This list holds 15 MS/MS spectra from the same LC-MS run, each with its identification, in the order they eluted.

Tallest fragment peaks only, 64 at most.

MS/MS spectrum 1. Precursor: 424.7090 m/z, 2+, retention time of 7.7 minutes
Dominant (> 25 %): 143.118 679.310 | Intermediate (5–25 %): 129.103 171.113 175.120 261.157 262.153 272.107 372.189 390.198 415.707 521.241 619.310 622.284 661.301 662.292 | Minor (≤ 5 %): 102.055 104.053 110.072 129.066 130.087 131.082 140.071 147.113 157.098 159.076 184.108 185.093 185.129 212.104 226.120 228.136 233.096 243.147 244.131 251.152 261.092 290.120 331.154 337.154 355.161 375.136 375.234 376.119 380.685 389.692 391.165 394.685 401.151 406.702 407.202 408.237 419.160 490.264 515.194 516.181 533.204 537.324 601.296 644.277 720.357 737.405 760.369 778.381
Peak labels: y(1) (175.120), y(2) (262.153), y(3) (375.234), y(4) (490.264), y(5) (619.310), y(6) (720.357), y(5)-H2O (601.296), b(2)-H2O (212.104), parent-H2O^2 (415.707), E immonium (102.055)
What it could be:
* QTEDISR | 0.90

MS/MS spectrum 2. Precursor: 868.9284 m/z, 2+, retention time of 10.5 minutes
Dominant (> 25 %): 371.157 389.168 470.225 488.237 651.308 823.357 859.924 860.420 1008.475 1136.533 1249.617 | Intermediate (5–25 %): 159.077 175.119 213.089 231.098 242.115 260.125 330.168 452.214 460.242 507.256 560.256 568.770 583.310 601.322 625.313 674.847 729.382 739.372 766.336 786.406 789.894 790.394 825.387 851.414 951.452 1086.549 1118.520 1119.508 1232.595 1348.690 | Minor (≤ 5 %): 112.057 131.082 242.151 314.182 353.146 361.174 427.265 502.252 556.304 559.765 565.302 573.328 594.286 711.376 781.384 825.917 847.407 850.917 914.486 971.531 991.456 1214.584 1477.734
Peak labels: y(1) (175.119), y(5) (507.256), y(6) (594.286), y(7) (651.308), y(8) (766.336), y(9) (823.357), y(10) (951.452), y(11) (1008.475), y(12) (1136.533), y(12)^2 (568.770), y(13) (1249.617), y(13)^2 (625.313), y(14) (1348.690), y(14)^2 (674.847), y(15) (1477.734), y(15)^2 (739.372), y(16)^2 (789.894), b(2) (159.077), b(3) (260.125), b(4) (389.168), b(5) (488.237), b(6) (601.322), b(7) (729.382), b(8) (786.406), b(11) (1086.549), y(11)-NH3 (991.456), y(12)-H2O (1118.520), y(12)-NH3 (1119.508), y(12)-H2O^2 (559.765), y(12)-NH3^2 (560.256), y(13)-NH3 (1232.595), y(16)-NH3^2 (781.384), b(3)-H2O (242.115), b(4)-H2O (371.157), b(5)-H2O (470.225), b(6)-H2O (583.310), b(7)-H2O (711.376), a(2) (131.082), a(4) (361.174), a(5) (460.242), a(6) (573.328), parent-H2O^2 (859.924), parent-NH3^2 (860.420), internal-TE-H2O (213.089), internal-TE (231.098), internal-LQ (242.151), internal-QGK (314.182), internal-TEV (330.168), internal-LQGK (427.265), y(16)^2 13C (790.394)
What it could be:
* SATEVLQGKGDGSGSTSR | 0.99

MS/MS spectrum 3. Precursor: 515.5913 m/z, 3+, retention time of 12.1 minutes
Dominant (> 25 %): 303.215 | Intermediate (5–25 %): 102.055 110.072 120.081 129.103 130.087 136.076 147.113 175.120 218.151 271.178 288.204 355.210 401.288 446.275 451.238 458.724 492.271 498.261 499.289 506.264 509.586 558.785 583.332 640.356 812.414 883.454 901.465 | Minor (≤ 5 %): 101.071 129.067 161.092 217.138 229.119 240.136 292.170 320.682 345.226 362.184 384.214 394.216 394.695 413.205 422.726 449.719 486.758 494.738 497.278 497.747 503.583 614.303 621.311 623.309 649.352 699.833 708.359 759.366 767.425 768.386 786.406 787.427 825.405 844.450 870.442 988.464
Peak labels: y(1) (147.113), y(2) (218.151), y(3) (355.210), y(4) (492.271), y(5) (621.311), y(6) (768.386), y(7) (825.405), y(7)^2 (413.205), y(8) (988.464), y(8)^2 (494.738), y(9)^2 (558.785), y(10)^2 (623.309), y(12)^2 (708.359), b(12)^2 (699.833), y(1)-H2O (129.103), y(1)-NH3 (130.087), y(10)-H2O^2 (614.303), b(7)-H2O (759.366), a(1) (102.055), parent-H2O^3 (509.586), H immonium (110.072), F immonium (120.081), Y immonium (136.076)
What it could be:
* EGLEKYGFEHHAK | 0.99

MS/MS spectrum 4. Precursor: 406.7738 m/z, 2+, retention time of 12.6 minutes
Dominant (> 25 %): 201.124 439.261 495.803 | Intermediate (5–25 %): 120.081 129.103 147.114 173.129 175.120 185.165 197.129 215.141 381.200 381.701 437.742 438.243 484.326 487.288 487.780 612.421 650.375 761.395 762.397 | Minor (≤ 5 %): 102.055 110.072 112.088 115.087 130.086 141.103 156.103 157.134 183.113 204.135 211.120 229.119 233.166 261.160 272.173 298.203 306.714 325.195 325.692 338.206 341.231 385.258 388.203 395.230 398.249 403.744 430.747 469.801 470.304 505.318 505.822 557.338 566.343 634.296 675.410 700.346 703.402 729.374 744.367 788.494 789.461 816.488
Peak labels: y(1) (175.120), y(2) (272.173), y(3) (385.258), y(4) (484.326), y(5) (612.421), y(5)^2 (306.714), b(2) (201.124), y(5)-NH3^2 (298.203), b(2)-H2O (183.113), a(2) (173.129), R-NH3 immonium (112.088)
What it could be:
* SLKVLPR | 0.99

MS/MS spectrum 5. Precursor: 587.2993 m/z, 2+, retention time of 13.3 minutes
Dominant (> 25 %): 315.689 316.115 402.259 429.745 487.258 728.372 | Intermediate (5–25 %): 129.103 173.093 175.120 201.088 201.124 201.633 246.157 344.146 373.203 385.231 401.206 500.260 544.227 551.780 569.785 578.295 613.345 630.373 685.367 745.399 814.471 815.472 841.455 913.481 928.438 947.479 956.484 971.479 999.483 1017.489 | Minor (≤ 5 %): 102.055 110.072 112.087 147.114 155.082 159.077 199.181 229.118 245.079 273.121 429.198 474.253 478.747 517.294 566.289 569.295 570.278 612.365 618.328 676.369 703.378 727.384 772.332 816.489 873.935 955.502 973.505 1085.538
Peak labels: y(1) (175.120), y(2) (246.157), y(3) (402.259), y(5) (630.373), y(5)^2 (315.689), y(6) (745.399), y(6)^2 (373.203), y(7)^2 (429.745), y(8) (973.505), y(8)^2 (487.258), y(9)^2 (551.780), b(2) (201.088), b(3) (316.115), b(4) (429.198), b(5) (544.227), b(7) (772.332), b(8) (928.438), b(9) (999.483), y(3)-NH3 (385.231), y(4)-NH3 (500.260), y(5)-H2O (612.365), y(5)-NH3 (613.345), y(6)-H2O (727.384), y(6)-NH3 (728.372), y(7)-NH3 (841.455), y(8)-H2O (955.502), y(8)-NH3 (956.484), y(8)-NH3^2 (478.747), a(2) (173.093), a(4) (401.206), a(9) (971.479), parent-H2O^2 (578.295), internal-DI-CO (201.124), internal-DI (229.118), internal-ED (245.079), internal-DID (344.146), E immonium (102.055), R-NH3 immonium (112.087)
What it could be:
* AEDIDIDRAR | 0.99

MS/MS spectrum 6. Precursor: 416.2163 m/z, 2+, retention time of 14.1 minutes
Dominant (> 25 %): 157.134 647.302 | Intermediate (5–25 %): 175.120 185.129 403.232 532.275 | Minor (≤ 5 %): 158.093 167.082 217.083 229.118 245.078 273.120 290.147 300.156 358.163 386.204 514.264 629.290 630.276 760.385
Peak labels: y(1) (175.120), y(2) (290.147), y(3) (403.232), y(4) (532.275), y(5) (647.302), y(6) (760.385), b(2) (185.129), b(3) (300.156), y(1)-NH3 (158.093), y(2)-NH3 (273.120), y(3)-NH3 (386.204), y(4)-H2O (514.264), y(5)-H2O (629.290), y(5)-NH3 (630.276), a(2) (157.134), internal-DE-CO (217.083), internal-ID (229.118), internal-DE (245.078), internal-IDE (358.163)
What it could be:
* AIDELDR | 0.99

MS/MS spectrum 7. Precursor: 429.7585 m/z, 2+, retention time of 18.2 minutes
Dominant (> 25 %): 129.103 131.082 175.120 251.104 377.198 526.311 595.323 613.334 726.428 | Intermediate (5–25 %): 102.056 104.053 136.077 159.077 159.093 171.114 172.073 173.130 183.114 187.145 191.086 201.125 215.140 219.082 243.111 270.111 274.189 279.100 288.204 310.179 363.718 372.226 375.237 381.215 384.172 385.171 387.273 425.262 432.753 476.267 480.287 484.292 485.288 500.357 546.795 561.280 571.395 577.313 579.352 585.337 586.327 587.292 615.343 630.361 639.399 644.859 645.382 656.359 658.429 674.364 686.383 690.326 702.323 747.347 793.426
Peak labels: y(1) (175.120), y(2) (274.189), y(3) (387.273), y(4) (500.357), y(5) (571.395), y(6) (658.429), b(3)-H2O (270.111), a(1) (102.056)
What it could be:
* EASALLVR | 0.90
Further peaks fit a co-eluting peptide: IRVDEPTVAMR, charge 3, m/z 429.57; its peaks: y(3) (377.198), y(4) (476.267), b(4) (484.292), y(5) (577.313), b(5) (613.334), y(6) (674.364)

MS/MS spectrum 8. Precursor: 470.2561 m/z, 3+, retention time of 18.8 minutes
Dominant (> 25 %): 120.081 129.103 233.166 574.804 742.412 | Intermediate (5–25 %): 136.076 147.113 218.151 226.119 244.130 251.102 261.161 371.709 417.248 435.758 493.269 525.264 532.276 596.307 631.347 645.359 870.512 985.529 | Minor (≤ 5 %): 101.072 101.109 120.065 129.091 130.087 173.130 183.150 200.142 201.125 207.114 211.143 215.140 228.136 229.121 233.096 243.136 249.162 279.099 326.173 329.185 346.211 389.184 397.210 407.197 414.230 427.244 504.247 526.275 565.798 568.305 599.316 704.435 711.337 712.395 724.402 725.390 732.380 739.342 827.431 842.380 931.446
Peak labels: y(1) (147.113), y(2) (218.151), y(3) (346.211), y(4) (417.248), y(5) (532.276), y(6) (645.359), y(7) (742.412), y(7)^2 (371.709), y(8) (870.512), y(8)^2 (435.758), y(9) (985.529), y(9)^2 (493.269), y(10)^2 (574.804), y(11)^2 (631.347), b(2) (261.161), b(10)^2 (596.307), y(1)-H2O (129.103), y(1)-NH3 (130.087), y(2)-H2O (200.142), y(2)-NH3 (201.125), y(3)-NH3 (329.185), y(7)-H2O (724.402), y(7)-NH3 (725.390), y(8)-NH3^2 (427.244), y(10)-H2O^2 (565.798), a(2) (233.166), internal-PI-CO (183.150), internal-PI (211.143), internal-ID (229.121), internal-DK (244.130), internal-YD-CO (251.102), internal-YD (279.099), internal-PID (326.173), internal-PIDA (397.210), internal-YDK (407.197), internal-YDKP (504.247), Q immonium (101.072), K immonium (101.109), F immonium (120.081), Y immonium (136.076)
What it could be:
* FIYDKPIDAQAK | 0.99

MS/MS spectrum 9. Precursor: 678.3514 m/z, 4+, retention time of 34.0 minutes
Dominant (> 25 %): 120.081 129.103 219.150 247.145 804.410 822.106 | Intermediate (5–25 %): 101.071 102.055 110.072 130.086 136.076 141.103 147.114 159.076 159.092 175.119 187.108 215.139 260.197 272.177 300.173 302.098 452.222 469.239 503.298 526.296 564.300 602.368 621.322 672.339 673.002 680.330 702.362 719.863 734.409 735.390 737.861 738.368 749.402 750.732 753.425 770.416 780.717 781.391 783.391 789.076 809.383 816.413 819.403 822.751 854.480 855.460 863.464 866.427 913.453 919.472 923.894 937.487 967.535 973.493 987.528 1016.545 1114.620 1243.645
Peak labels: y(1) (175.119), y(4) (452.222), y(6) (680.330), y(7) (809.383), y(8) (937.487), y(8)^2 (469.239), y(12)^2 (719.863), y(16)^2 (919.472), y(21)^3 (780.717), y(22)^3 (804.410), y(23)^3 (866.427), b(2) (300.173), b(9)-NH3 (913.453), a(2) (272.177), E immonium (102.055), F immonium (120.081), Y immonium (136.076), W immonium (159.092)
What it could be:
* LWASNSTIGKDVPFAWKEVEYGGR | 0.90

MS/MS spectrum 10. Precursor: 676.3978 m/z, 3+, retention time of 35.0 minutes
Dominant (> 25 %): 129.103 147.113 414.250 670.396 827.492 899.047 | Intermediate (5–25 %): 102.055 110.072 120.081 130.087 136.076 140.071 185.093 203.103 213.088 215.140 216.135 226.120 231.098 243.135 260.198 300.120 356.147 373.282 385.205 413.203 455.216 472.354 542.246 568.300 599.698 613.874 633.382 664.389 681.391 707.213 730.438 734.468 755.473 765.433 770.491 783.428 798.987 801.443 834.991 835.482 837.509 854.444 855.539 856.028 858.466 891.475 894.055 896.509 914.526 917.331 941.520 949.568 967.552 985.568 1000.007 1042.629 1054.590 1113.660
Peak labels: y(1) (147.113), y(2) (260.198), y(3) (373.282), y(4) (472.354), y(6) (730.438), y(7) (827.492), y(7)^2 (414.250), y(9) (1042.629), y(10) (1113.660), y(11)^2 (613.874), y(13)^2 (734.468), y(14)^2 (798.987), y(15)^2 (855.539), y(16)^2 (899.047), y(16)^3 (599.698), y(17)^2 (949.568), y(17)^3 (633.382), b(2) (231.098), b(7) (801.443), b(8) (914.526), b(9) (985.568), y(1)-H2O (129.103), y(1)-NH3 (130.087), b(2)-H2O (213.088), b(3)-H2O (300.120), b(4)-H2O (413.203), b(5)-H2O (542.246), b(7)-H2O (783.428), b(8)-H2O (896.509), b(9)-H2O (967.552), b(10)-H2O (1054.590), a(1) (102.055), a(2) (203.103), parent-H2O^3 (670.396), internal-LE-CO (215.140), internal-SK (216.135), internal-LE (243.135), internal-PEE (356.147), internal-PEEV (455.216), internal-PEEVL (568.300), internal-PEEVLL (681.391)
What it could be:
* ETSLEKLLASKPEEVLLK | 0.99

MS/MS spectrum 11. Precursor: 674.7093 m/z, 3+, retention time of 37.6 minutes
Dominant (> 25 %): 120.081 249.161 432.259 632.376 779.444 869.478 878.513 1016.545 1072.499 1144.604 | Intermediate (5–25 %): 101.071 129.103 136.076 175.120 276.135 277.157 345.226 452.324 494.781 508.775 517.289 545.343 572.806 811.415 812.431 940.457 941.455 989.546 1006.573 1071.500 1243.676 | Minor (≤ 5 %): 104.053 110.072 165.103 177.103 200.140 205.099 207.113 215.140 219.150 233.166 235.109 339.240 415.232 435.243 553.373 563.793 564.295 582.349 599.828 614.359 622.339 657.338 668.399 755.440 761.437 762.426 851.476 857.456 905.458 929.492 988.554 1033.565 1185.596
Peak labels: y(1) (175.120), y(3) (345.226), y(4) (432.259), y(5) (545.343), y(6) (632.376), y(7) (779.444), y(8) (878.513), y(9) (1006.573), b(3) (339.240), b(4) (452.324), b(5) (553.373), b(6) (668.399), b(7) (755.440), b(9) (869.478), b(9)^2 (435.243), b(10) (1016.545), b(10)^2 (508.775), b(11) (1144.604), b(11)^2 (572.806), b(12) (1243.676), b(12)^2 (622.339), y(4)-NH3 (415.232), y(6)-H2O (614.359), y(7)-H2O (761.437), y(9)-H2O (988.554), y(9)-NH3 (989.546), y(9)-H2O^2 (494.781), b(11)-NH3^2 (564.295), internal-GF-CO (177.103), internal-GF (205.099), internal-FS-CO (207.113), internal-LT (215.140), internal-FS (235.109), internal-FQ (276.135), Q immonium (101.071), F immonium (120.081)
What it could be:
* KPILTDSGGFQVFSLSGLR | 0.99

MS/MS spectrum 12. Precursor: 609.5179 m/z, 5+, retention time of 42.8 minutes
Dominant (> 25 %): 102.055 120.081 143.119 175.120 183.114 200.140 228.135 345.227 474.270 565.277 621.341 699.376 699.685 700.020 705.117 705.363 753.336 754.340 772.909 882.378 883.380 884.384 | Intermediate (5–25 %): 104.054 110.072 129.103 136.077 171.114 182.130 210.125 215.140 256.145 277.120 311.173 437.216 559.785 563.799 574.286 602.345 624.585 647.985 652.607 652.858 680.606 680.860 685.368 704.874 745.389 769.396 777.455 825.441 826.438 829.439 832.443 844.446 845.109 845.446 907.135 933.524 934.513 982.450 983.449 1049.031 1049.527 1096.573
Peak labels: y(1) (175.120), y(3) (345.227), y(4) (474.270), y(5) (621.341), y(5)^2 (311.173), y(9) (933.524), y(10) (1096.573), y(17)^2 (934.513), y(23)^3 (845.109), y(24)^3 (907.135), b(2) (228.135), b(13)^2 (745.389), y(14)-NH3^2 (769.396), b(2)-H2O (210.125), a(2) (200.140), E immonium (102.055), H immonium (110.072), F immonium (120.081), Y immonium (136.077), y(23)^3 13C (845.446)
What it could be:
* QVPWDEANVHVLTHALHYGVGVFEGIR | 0.90
Further peaks fit a co-eluting peptide: GLETTLEVVEGMQFDR, charge 3, m/z 608.64; its peaks: b(2) (171.114), y(3) (437.216), y(4) (565.277), y(6) (753.336), y(7) (882.378)

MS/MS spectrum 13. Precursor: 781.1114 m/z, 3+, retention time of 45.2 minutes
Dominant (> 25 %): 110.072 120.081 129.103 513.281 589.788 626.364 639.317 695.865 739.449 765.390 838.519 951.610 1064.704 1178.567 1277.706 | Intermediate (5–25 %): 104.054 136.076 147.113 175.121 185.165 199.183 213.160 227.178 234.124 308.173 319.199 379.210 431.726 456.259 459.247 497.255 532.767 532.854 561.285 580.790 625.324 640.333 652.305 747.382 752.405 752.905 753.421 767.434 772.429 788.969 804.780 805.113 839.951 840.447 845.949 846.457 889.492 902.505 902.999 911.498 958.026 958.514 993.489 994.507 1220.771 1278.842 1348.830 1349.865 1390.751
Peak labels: y(1) (147.113), y(3) (319.199), y(4) (456.259), y(5) (513.281), y(6) (626.364), y(7) (739.449), y(8) (838.519), y(9) (951.610), y(10)^2 (532.854), y(12) (1220.771), y(14) (1348.830), y(16)^2 (788.969), b(3) (308.173), b(4) (379.210), b(8) (765.390), b(9)^2 (431.726), b(10) (993.489), b(11)^2 (532.767), b(13) (1178.567), b(13)^2 (589.788), b(14)^2 (639.317), b(15)^2 (695.865), b(16)^2 (752.405), y(1)-H2O (129.103), b(8)-H2O (747.382), internal-VL-CO (185.165), internal-LL-CO (199.183), internal-VL (213.160), internal-LL (227.178), M immonium (104.054), H immonium (110.072), b(16)^2 13C (752.905)
What it could be:
* IGHAGTLDPMAGGVLLVLLGHATK | 0.98

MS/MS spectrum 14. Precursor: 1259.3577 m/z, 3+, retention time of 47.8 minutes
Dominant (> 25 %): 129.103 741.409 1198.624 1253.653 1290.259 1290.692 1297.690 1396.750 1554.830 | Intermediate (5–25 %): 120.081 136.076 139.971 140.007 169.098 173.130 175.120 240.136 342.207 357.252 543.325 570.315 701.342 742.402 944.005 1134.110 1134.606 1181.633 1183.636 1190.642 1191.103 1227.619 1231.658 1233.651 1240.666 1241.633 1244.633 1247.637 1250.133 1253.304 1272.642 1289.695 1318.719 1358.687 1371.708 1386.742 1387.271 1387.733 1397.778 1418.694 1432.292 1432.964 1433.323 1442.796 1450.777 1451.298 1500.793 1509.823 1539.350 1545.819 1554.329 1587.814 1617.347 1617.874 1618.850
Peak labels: y(1) (175.120), y(5) (701.342), y(10) (1198.624), y(11) (1297.690), y(12) (1396.750), y(13) (1509.823), y(25)^2 (1386.742), y(26)^2 (1450.777), y(29)^2 (1617.347), b(11) (1272.642), b(12) (1371.708), b(14) (1587.814), b(21)^2 (1134.110), b(22)^2 (1190.642), b(24)^2 (1289.695), b(27)^2 (1432.292), b(22)-H2O^2 (1181.633), b(23)-NH3^2 (1231.658), a(2) (173.130), parent-NH3^3 (1253.653), F immonium (120.081), b(21)^2 13C (1134.606)
What it could be:
* TVQTLSFVQHMVESGKIGPNLIVVPTSVLPNWER | 0.90

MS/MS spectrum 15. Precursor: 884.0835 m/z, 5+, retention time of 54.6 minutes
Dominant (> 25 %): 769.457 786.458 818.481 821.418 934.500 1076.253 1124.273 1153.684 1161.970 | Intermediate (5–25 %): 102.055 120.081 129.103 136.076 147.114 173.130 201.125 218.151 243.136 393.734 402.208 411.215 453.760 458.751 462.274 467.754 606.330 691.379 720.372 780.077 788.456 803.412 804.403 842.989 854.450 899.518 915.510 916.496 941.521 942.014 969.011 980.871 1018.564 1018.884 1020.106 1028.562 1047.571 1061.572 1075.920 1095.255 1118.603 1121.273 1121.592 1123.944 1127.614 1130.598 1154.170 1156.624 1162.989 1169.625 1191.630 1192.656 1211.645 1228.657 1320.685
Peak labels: y(1) (147.114), y(2) (218.151), y(4) (462.274), y(7) (786.458), y(7)^2 (393.734), y(8) (915.510), y(9) (1028.562), y(10) (1191.630), y(11) (1320.685), y(16)^2 (941.521), y(29)^3 (1123.944), b(6) (606.330), b(7) (720.372), b(8) (821.418), b(8)^2 (411.215), b(9) (934.500), b(9)^2 (467.754), b(10) (1047.571), b(29)^3 (1075.920), y(1)-H2O (129.103), y(2)-NH3 (201.125), b(8)-H2O (803.412), b(8)-NH3 (804.403), b(8)-H2O^2 (402.208), b(9)-H2O (916.496), b(9)-H2O^2 (458.751), internal-EL (243.136), internal-PTHLIE (691.379), E immonium (102.055), F immonium (120.081), Y immonium (136.076), y(16)^2 13C (942.014), b(29)^3 13C (1076.253), y(29)^3 13C (1124.273)
What it could be:
* SGKGYLNTLISTELFNVLEKNNVPTHLIEYIEPNIMIAK | 0.90

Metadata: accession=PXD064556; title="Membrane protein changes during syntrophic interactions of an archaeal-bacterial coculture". The study's record names Nitratidesulfovibrio vulgaris str. Hildenborough and Methanococcus maripaludis S2. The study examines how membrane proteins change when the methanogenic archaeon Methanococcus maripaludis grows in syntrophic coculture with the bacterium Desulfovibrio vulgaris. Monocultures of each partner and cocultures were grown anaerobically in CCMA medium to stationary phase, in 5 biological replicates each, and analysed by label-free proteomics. Enzyme used for proteolysis: trypsin. Acquired on Orbitrap Exploris 480 with HCD.